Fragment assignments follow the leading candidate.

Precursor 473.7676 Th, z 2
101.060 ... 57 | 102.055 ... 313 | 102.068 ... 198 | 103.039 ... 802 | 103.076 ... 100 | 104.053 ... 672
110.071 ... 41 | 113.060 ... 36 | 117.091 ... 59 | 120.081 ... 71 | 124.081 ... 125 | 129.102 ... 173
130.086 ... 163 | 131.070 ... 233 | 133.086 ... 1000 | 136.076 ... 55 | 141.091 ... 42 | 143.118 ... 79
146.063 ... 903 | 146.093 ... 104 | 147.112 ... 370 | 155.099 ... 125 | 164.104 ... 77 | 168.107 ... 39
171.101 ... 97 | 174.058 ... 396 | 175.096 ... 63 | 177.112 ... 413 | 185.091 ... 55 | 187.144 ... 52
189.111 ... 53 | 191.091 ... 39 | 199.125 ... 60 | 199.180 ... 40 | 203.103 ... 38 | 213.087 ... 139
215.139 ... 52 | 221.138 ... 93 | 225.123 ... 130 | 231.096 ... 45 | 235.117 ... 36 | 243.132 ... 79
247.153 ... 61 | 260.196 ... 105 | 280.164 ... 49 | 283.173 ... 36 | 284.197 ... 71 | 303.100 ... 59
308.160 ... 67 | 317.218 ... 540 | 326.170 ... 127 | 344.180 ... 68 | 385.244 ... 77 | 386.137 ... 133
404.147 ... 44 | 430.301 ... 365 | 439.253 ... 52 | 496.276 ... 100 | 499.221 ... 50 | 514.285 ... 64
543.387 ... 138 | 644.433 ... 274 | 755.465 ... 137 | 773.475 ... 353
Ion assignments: 147.112 = y(1) +K | 260.196 = y(2) +I | 317.218 = y(3) +G | 430.301 = y(4) +L | 543.387 = y(5) +L | 644.433 = y(6) +T | 773.475 = y(7) +E | 174.058 = b(1) +[+42.0106]-M | 303.100 = b(2) +E | 404.147 = b(3) +T | 129.102 = y(1)-H2O | 130.086 = y(1)-NH3 | 755.465 = y(7)-H2O | 386.137 = b(3)-H2O | 499.221 = b(4)-H2O | 146.063 = a(1) | 187.144 = TL-CO internal | 203.103 = ET-CO internal | 213.087 = ET-H2O internal | 215.139 = TL internal | 231.096 = ET internal | 284.197 = LLG internal | 326.170 = ETL-H2O internal | 344.180 = ETL internal | 385.244 = TLLG internal | 102.055 = imm E | 104.053 = imm M
Match: [+42.0106]-METLLGIK, almost certain
Mods: acetylation on the N-terminus; Precursor error: +0.2 ppm; Intensity explained: 55%; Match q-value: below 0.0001; Measured neutral mass: 945.521 Da

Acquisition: The sample comes from Drosophila melanogaster. Digestion protease: trypsin. Measured on Q Exactive (HCD).